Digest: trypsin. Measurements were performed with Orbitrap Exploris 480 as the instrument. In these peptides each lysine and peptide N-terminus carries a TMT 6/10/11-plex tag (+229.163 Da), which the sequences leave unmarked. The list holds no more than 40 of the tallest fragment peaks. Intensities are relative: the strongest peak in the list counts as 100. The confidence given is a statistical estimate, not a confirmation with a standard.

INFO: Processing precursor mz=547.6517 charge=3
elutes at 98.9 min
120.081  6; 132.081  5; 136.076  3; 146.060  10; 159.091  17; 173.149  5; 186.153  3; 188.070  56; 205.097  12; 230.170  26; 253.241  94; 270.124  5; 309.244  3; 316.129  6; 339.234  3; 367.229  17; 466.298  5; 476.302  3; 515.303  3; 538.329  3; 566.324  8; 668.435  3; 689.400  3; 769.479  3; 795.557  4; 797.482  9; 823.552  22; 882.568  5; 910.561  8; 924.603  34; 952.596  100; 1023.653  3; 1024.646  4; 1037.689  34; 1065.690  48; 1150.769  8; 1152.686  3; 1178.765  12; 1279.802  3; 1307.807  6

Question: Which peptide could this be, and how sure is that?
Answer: HVKELIEEW - almost certain

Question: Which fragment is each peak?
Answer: 205.097 y1, 367.229 b1, 466.298 b2, 823.552 b3, 952.596 b4, 1065.690 b5, 1178.765 b6, 1307.807 b7, 316.129 y2-H2O, 339.234 a1, 795.557 a3, 924.603 a4, 1037.689 a5, 1150.769 a6, 159.091 W immonium, 230.170 intact tag

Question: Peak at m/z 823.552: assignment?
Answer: The signal at m/z 823.552 corresponds to b3, namely the first 3 residues (HVK), charge 1+.

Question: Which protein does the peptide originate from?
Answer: RNA-binding protein 43 (RBM43, Q6ZSC3), residues 275 to 283.

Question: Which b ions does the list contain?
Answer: b1, b2, b3, b4, b5, b6 and b7.